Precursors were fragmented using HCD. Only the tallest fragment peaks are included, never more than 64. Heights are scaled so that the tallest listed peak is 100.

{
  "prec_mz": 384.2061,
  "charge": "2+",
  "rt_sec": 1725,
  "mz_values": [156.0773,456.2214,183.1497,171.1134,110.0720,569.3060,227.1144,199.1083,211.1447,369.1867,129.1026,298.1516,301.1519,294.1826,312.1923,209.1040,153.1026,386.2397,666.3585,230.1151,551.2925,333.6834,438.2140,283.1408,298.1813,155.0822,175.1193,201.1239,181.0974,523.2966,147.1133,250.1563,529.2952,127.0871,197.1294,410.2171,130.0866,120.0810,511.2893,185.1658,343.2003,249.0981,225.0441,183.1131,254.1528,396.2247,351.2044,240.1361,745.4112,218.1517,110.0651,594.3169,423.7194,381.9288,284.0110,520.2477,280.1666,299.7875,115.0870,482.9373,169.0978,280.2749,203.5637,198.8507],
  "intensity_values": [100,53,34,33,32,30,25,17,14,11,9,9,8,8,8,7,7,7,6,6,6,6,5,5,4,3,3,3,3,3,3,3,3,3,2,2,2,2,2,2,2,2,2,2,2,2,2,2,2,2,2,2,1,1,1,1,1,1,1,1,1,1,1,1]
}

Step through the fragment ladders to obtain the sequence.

Precursor (2+) at m/z 384.2061: neutral mass 766.398 Da.

y ions read from the C-terminal end; the starting point is water plus a proton (19.018):
y1 156.0773: +137.0595 = H
y2 227.1144: +71.0371 = A
y3 298.1516: +71.0372 = A
y4 369.1867: +71.0351 = A
y5 456.2214: +87.0347 = S
y6 569.3060: +113.0846 = L/I
y7 666.3585: +97.0525 = P
From the last y ion to the intact peptide (MH+): 101.05 = T

The b-ion series, read from the N-terminus, with a start of 1.007 (one proton):
b2 199.1083: +198.1010 = a gap (could be P + T, in either order)
b3 312.1923: +113.0840 = L/I

Peptide match TPLSAAAH; calc. mass 766.397 Da. Telling L from I takes more than these masses.

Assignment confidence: confident, 99%
Ions assigned: 110.0720 imm. H, 156.0773 y1, 171.1134 a2, 181.0974 b2-18, 183.1131 int. LS-18, 183.1497 int. PL-28, 199.1083 b2, 201.1239 int. LS, 209.1040 y2-18, 211.1447 int. PL, 227.1144 y2, 230.1151 int. SAA, 294.1826 b3-18, 298.1516 y3, 301.1519 int. SAAA, 312.1923 b3, 333.6834 y7(2+), 343.2003 int. LSAA, 369.1867 y4, 438.2140 y5-18, 456.2214 y5, 511.2893 int. PLSAAA, 551.2925 y6-18, 569.3060 y6, 666.3585 y7